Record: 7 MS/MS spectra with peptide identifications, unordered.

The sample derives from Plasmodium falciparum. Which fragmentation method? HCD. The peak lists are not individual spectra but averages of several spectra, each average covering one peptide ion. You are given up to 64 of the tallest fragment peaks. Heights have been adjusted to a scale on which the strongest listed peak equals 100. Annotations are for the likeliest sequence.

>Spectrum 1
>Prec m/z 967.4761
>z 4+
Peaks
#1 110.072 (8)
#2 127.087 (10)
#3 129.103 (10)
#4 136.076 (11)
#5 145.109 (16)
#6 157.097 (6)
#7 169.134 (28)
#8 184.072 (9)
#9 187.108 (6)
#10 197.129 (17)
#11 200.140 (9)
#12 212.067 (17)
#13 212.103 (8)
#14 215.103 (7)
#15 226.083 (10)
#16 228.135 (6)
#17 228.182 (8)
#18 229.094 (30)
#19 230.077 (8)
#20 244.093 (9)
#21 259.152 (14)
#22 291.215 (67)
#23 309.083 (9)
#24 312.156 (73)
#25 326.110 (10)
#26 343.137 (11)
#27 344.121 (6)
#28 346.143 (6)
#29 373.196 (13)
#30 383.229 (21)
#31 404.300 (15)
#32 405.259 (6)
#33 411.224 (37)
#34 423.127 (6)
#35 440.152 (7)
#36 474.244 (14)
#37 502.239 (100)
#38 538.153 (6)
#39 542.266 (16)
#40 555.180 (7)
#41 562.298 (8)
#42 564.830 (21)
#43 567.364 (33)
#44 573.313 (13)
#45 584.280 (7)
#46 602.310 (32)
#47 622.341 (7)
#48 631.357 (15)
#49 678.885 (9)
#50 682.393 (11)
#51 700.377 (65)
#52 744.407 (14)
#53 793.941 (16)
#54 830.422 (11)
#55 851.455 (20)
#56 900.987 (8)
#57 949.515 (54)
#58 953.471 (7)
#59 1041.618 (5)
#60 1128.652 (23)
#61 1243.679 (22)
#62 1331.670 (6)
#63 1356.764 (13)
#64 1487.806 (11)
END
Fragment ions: y1 291.22 | y2 404.30 | y3 567.36 | y4 682.39 | y6 1041.62 | y7 1128.65 | y7++ 564.83 | y8 1243.68 | y8++ 622.34 | y9 1356.76 | y9++ 678.89 | y10 1487.81 | y10++ 744.41 | y11++ 793.94 | y12++ 851.46 | y13++ 900.99 | y14++ 949.52 | b1 259.15 | b2 373.20 | b3 502.24 | b5 700.38 | b4-NH3 584.28 | a3 474.24 | internal PV-CO 169.13 | internal VD-CO 187.11 | internal PV 197.13 | internal NI-CO 200.14 | internal VD 215.10 | internal NE-H2O 226.08 | internal NI 228.14 | internal NN 229.09 | internal ND 230.08 | internal NE 244.09 | internal PVD 312.16 | internal NNN 343.14 | internal NND 344.12 | internal DVM 346.14 | internal PVDV 411.22 | internal PVDVM 542.27 | internal DSSK(+144.10) 562.30 | Y immonium 136.08 | whole tag 145.11
Best hit: (+144.10)-NNEVVENNNNDNNNNIPVDVMIDSSK(+144.10)DYLK(+144.10)
ID confidence: 0.99
Formula: C153[13C]9H260N45[15N]3O59S
Monoisotopic mass: 3865.8754 Da
Residues the ladder does not order: E6-I16, S25-K26

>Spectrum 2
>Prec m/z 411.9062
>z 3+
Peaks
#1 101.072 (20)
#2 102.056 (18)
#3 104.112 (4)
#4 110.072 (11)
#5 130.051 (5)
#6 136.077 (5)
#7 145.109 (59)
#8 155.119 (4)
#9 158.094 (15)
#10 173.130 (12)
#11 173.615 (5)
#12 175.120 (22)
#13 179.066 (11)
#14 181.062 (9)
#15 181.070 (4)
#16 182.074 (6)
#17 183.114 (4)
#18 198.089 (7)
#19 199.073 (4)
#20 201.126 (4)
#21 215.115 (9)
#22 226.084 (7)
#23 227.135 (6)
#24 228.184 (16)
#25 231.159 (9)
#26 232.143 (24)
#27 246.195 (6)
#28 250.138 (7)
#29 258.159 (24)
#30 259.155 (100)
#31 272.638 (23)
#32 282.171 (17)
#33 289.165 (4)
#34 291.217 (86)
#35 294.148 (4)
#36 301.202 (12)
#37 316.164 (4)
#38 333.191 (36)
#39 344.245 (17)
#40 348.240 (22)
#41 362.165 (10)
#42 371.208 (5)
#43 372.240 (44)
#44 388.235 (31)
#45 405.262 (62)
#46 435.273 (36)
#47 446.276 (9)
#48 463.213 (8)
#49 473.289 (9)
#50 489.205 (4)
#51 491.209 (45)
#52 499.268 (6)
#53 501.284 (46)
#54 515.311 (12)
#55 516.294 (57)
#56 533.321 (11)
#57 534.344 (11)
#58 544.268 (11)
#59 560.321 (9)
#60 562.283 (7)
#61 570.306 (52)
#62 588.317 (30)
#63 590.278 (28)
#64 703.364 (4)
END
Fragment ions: y1 291.22 | y2 405.26 | y3 533.32 | b1 259.16 | b2 372.24 | b3 501.28 | b4 588.32 | y2-NH3 388.24 | y3-H2O 515.31 | y3-NH3 516.29 | b4-H2O 570.31 | a1 231.16 | a2 344.25 | a3 473.29 | a4 560.32 | internal SI-CO 173.13 | internal SI-H2O 183.11 | internal SI 201.13 | Q immonium 101.07 | E immonium 102.06 | whole tag 145.11
Best hit: (+144.10)-NIESIQNK(+144.10)
ID confidence: 0.99
Formula: C47[13C]6H92N14[15N]2O17
Monoisotopic mass: 1232.6968 Da
Protein: Merozoite surface protein 9 (MSP9, Q8I5D2)
Protein positions: 134-141
Residues the ladder does not order: none

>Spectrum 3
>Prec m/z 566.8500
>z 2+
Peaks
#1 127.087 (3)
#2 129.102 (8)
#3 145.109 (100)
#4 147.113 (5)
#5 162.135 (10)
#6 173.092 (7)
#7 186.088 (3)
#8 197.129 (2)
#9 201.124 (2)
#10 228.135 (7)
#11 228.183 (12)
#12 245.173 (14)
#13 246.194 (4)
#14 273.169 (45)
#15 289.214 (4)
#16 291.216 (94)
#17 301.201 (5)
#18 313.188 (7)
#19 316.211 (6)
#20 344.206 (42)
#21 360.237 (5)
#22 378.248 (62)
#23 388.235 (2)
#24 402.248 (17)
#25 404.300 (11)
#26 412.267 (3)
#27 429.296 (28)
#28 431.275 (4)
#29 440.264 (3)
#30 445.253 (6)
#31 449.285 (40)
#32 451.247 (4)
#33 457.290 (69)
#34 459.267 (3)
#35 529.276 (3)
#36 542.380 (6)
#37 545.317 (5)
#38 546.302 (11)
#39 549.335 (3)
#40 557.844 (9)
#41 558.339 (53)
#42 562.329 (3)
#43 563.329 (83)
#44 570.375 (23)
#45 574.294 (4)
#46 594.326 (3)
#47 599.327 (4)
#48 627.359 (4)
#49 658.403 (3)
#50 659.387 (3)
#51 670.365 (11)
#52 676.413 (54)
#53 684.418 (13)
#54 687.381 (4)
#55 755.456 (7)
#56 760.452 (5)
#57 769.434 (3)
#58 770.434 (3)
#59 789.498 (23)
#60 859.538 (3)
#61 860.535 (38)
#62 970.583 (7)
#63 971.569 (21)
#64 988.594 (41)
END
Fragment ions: y1 291.22 | y2 378.25 | y3 449.29 | y4 563.33 | y5 676.41 | y6 789.50 | y7 860.54 | b1 273.17 | b2 344.21 | b3 457.29 | b4 570.38 | b5 684.42 | b6 755.46 | y2-H2O 360.24 | y3-H2O 431.28 | y4-H2O 545.32 | y4-NH3 546.30 | y5-H2O 658.40 | y5-NH3 659.39 | b3-NH3 440.26 | a1 245.17 | a2 316.21 | a3 429.30 | a4 542.38 | precursor-H2O++ 557.84 | precursor-NH3++ 558.34 | internal NA 186.09 | internal IN 228.14 | whole tag 145.11
Best hit: (+144.10)-QALINASK(+144.10)
ID confidence: 0.99
Formula: C44[13C]6H89N13[15N]2O14
Monoisotopic mass: 1131.6855 Da
Residues the ladder does not order: none

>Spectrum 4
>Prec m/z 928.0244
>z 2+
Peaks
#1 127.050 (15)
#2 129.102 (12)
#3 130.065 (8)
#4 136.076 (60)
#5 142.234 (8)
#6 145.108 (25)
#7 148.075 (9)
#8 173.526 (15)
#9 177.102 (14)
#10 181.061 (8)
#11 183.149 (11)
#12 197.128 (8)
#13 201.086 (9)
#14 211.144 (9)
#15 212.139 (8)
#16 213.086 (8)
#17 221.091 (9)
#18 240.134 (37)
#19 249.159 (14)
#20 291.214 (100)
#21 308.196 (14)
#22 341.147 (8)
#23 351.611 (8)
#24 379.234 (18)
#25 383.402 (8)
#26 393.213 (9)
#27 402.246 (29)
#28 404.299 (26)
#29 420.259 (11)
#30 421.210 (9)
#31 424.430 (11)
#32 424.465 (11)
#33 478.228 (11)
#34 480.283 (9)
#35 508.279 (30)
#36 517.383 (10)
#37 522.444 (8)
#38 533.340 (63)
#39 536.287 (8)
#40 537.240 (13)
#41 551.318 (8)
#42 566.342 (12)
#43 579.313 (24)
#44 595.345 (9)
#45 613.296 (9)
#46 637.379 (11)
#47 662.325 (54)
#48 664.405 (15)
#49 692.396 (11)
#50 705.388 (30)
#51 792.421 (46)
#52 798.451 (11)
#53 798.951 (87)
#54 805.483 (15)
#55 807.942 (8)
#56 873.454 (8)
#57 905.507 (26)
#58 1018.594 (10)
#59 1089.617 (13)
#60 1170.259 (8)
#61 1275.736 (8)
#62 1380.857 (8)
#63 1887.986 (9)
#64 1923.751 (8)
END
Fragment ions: y1 291.21 | y2 420.26 | y3 533.34 | y5 705.39 | y6 792.42 | y7 905.51 | y8 1018.59 | y9 1089.62 | y14++ 798.95 | b4 566.34 | b5 637.38 | y2-H2O 402.25 | internal PPL 308.20 | internal PPLA 379.23 | internal PPLAE 508.28 | internal PPLAEA 579.31 | internal PLAEAL 595.35 | whole tag 145.11
Best hit: (+144.10)-NPPLAEALLSGDLEK(+144.10)
ID confidence: 0.99
Formula: C77[13C]6H139N19[15N]2O26
Monoisotopic mass: 1854.0342 Da
Residues the ladder does not order: P2-L4, G11-D12

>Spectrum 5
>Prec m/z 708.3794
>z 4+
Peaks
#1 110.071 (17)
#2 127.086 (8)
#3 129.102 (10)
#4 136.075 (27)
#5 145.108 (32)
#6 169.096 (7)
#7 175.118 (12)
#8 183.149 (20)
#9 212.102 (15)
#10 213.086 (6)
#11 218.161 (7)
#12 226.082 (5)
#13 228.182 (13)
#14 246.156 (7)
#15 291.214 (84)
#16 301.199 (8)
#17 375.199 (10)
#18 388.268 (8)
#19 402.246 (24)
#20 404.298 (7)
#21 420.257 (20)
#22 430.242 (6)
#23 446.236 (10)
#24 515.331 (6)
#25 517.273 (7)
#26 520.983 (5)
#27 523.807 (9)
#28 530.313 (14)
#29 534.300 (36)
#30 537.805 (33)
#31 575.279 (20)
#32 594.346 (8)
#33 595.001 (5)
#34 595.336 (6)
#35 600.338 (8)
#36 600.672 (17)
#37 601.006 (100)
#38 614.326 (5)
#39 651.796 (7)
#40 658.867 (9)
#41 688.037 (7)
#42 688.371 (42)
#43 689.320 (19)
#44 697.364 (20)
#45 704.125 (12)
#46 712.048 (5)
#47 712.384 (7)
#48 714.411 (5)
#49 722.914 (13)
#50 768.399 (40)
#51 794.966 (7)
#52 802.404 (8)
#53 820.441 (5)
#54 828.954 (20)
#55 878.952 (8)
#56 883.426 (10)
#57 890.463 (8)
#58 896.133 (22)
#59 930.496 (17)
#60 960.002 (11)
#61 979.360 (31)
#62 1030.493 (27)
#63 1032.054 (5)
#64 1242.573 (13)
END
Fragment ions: y1 291.21 | y2 420.26 | y3 534.30 | y4 697.36 | y5 768.40 | y6 883.43 | y7 1030.49 | y9 1242.57 | y12++ 878.95 | b1 246.16 | b2 375.20 | b3 446.24 | b4 575.28 | b5 689.32 | b6 802.40 | b7++ 537.81 | b8++ 594.35 | b9++ 658.87 | b10++ 794.97 | b10+++ 530.31 | b12+++ 601.01 | b14++ 1032.05 | b14+++ 688.37 | b15+++ 712.05 | y2-H2O 402.25 | y3-NH3 517.27 | a1 218.16 | precursor-NH3++++ 704.13 | internal PD 213.09 | internal K(+144.10)IE 515.33 | internal EK(+144.10)PD 614.33 | Y immonium 136.08 | whole tag 145.11 | b15+++ isotope 712.38
Best hit: (+144.10)-TEAENIK(+144.10)IEK(+144.10)PDFDAYNEK(+144.10)
ID confidence: 0.99
Formula: C115[13C]12H200N28[15N]4O40
Monoisotopic mass: 2829.4884 Da
Residues the ladder does not order: P11-D12

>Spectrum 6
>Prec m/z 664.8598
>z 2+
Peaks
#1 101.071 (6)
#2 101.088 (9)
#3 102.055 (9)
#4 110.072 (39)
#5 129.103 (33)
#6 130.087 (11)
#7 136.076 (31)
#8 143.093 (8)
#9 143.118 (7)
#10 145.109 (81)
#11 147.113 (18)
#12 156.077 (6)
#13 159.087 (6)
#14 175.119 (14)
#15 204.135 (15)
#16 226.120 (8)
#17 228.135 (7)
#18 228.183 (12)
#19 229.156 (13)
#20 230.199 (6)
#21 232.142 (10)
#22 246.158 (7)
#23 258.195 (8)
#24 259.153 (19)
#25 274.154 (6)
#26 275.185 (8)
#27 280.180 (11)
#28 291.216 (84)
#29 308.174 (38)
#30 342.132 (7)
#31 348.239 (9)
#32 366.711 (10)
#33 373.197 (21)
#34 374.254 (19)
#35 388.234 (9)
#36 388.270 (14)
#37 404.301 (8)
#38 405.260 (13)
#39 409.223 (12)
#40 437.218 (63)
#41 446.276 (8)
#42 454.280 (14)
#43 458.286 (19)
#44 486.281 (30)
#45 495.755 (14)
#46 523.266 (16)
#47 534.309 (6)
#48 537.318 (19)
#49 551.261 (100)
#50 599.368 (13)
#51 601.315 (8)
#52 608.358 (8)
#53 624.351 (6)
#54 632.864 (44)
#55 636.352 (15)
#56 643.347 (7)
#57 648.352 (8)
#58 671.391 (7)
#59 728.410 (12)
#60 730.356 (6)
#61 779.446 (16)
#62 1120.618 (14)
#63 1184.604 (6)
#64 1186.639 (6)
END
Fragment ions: y1 291.22 | y3 601.32 | y4 730.36 | b1 259.15 | b2 373.20 | b3 486.28 | b4 599.37 | b5 728.41 | y2-CH4SO 374.25 | y3-CH4SO 537.32 | y5-CH4SO 779.45 | a3 458.29 | precursor-CH4SO++ 632.86 | E immonium 102.06 | Y immonium 136.08 | whole tag 145.11
Best hit: (+144.10)-NNIIEYM(+15.99)K(+144.10)
ID confidence: 0.98
Formula: C53[13C]6H97N13[15N]2O17S
Monoisotopic mass: 1327.7050 Da
Residues the ladder does not order: Y6-M7

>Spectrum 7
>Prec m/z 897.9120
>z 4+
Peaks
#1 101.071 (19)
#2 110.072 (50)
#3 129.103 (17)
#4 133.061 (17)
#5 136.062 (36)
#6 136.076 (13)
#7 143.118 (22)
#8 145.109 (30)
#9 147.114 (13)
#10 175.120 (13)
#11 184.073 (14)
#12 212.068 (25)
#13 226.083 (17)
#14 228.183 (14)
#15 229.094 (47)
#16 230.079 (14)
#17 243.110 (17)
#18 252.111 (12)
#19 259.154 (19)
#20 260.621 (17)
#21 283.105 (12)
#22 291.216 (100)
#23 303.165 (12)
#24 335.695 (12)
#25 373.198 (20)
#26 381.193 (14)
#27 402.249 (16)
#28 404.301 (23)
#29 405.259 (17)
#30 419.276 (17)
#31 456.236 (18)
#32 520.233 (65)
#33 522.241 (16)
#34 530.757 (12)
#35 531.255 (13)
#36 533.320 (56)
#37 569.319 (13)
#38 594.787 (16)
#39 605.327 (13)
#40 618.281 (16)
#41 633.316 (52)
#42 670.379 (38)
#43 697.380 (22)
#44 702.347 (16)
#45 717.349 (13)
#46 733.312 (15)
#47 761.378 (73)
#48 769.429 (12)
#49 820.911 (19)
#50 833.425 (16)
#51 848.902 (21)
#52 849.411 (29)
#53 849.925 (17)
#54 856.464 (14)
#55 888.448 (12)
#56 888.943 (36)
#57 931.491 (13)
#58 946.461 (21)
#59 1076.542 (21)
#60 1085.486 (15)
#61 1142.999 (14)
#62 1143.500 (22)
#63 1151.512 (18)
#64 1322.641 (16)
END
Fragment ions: y1 291.22 | y2 419.28 | y3 533.32 | y4 670.38 | y4++ 335.70 | y6 931.49 | y9 1322.64 | y17++ 1151.51 | b1 259.15 | b2 373.20 | b3 520.23 | b4 633.32 | b5 761.38 | b7 946.46 | y2-NH3 402.25 | y16-NH3++ 1085.49 | y17-NH3++ 1143.00 | b3-CH4SO 456.24 | b4-CH4SO 569.32 | b5-CH4SO 697.38 | a4 605.33 | internal NN 229.09 | internal NQ 243.11 | internal NH 252.11 | Q immonium 101.07 | H immonium 110.07 | Y immonium 136.08 | whole tag 145.11 | y17-NH3++ isotope 1143.50
Best hit: (+144.10)-NNM(+15.99)IQANNQVDENQNNHQYNNNFHNQK(+144.10)
ID confidence: 0.99
Formula: C141[13C]6H222N50[15N]2O52S
Monoisotopic mass: 3587.6188 Da
Residues the ladder does not order: A6-N7, N8-V10, D11-Q18, Y19-N21, N22-F23